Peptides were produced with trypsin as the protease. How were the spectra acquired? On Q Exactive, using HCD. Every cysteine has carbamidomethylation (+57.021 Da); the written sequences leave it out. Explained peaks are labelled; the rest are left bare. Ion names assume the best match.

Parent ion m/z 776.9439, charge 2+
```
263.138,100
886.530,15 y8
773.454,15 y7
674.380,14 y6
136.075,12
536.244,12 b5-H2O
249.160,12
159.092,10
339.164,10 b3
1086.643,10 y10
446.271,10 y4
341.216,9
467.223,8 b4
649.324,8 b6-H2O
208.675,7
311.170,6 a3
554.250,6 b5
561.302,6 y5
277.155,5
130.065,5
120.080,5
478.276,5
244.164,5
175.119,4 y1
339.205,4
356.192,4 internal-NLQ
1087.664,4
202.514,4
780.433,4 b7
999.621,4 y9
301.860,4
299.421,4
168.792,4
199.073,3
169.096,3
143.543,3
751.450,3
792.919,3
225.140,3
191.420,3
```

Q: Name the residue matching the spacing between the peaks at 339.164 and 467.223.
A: A residue mass of 128.059, that of glutamine (Q), matches the observed gap of 128.059.

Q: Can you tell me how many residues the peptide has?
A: It contains 14 residues.

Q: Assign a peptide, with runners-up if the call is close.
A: (pyro)-QNLQSLLVIDSALR
Probability: 90%
Alternative assignments: none found